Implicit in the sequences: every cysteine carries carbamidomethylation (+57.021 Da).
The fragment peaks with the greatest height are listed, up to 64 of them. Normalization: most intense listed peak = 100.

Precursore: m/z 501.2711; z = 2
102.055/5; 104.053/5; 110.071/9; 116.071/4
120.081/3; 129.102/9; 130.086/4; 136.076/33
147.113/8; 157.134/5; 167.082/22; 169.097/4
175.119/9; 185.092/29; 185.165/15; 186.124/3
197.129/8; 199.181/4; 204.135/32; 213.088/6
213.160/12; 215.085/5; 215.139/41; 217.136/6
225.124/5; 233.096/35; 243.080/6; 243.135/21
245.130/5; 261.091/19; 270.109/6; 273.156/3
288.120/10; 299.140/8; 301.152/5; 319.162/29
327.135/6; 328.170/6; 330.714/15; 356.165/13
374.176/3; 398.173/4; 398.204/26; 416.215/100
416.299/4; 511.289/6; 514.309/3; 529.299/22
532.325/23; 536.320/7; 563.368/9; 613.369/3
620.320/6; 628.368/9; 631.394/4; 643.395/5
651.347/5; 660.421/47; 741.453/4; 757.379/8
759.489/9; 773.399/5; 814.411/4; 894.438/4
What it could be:
  EMIVLPN(deam)GK (0.99)
Elemental formula: C44H76N10O14S
Calculated mass: 1000.5263 Da
Mass error: +1.3 ppm
Share of listed intensity explained: 43%
Backbone bonds with an ion: 7 of 8
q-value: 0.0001
Source protein: AMP-binding enzyme (HMPREF0397_1293, D5RDK8)
Protein positions: 406-414
Organism: Fusobacterium nucleatum
Order not shown by the fragments: E1-M2
Fragment assignments:
- 147.113: y1
- 204.135: y2
- 319.162: y3
- 416.215: y4
- 529.299: y5
- 628.368: y6
- 741.453: y7
- 261.091: b2
- 374.176: b3
- 129.102: y1-H2O
- 130.086: y1-NH3
- 186.124: y2-H2O
- 301.152: y3-H2O
- 398.204: y4-H2O
- 243.080: b2-H2O
- 356.165: b3-H2O
- 102.055: a1
- 233.096: a2
- 270.109: int PN(deam)G
- 104.053: immonium M

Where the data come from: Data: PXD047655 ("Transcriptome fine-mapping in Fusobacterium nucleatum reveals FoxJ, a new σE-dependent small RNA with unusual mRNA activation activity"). Sample: Fusobacterium nucleatum subsp. nucleatum ATCC 23726. Sample conditions: strain: ATCC 23726; material: cells; genome: NZ_CP028109.1. The proteins underwent trypsin digestion. The measurements used Orbitrap Fusion as the mass spectrometer and HCD for fragmentation.